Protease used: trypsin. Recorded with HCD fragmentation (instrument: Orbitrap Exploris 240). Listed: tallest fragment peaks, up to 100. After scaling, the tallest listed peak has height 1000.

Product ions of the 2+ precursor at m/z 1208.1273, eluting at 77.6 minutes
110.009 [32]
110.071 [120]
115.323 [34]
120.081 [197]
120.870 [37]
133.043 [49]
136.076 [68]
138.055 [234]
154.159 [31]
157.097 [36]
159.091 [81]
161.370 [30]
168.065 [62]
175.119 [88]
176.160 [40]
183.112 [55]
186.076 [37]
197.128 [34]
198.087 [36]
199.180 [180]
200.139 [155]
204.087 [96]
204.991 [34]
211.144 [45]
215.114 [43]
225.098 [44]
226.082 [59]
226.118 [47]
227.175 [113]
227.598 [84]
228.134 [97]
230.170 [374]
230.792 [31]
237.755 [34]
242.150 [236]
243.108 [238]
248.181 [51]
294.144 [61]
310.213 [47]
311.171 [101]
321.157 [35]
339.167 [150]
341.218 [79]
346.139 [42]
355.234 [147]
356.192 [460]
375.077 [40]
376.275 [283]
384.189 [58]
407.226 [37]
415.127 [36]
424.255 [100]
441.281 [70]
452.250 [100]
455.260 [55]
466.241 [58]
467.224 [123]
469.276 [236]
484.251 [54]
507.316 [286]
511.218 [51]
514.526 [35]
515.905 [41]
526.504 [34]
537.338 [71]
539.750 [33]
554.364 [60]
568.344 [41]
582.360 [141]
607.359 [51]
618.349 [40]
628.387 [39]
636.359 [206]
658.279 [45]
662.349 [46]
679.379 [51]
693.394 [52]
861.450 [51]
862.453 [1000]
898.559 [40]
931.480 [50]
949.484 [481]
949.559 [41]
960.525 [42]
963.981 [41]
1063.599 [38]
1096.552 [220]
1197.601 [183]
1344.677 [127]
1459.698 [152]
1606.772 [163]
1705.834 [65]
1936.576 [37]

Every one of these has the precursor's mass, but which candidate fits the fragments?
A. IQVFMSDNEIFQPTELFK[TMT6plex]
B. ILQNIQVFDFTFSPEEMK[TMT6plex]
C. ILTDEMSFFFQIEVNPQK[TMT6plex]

Chosen: B (ILQNIQVFDFTFSPEEMK[TMT6plex]). Matching the b and y ions to the spectrum gives 3 for A, 15 for B and 2 for C.

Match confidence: 0.99
Ion assignments: 120.081 -> Imm-F, 199.180 -> a2, 200.139 -> internal NI-CO, 215.114 -> internal QN-CO, 227.175 -> b2, 228.134 -> internal NI, 230.170 -> tag ion, 242.150 -> internal LQ, 243.108 -> internal QN, 341.218 -> internal IQV, 355.234 -> b3, 356.192 -> internal LQN, 376.275 -> y1, 441.281 -> a4, 452.250 -> b4-NH3, 455.260 -> internal NIQV, 469.276 -> b4, 484.251 -> internal QNIQ, 507.316 -> y2, 511.218 -> internal FDFT, 554.364 -> a5, 582.360 -> b5, 618.349 -> y3-H2O, 636.359 -> y3, 693.394 -> b6-NH3, 862.453 -> y5, 931.480 -> y6-H2O, 949.484 -> y6, 1096.552 -> y7, 1197.601 -> y8, 1344.677 -> y9, 1459.698 -> y10, 1606.772 -> y11, 1705.834 -> y12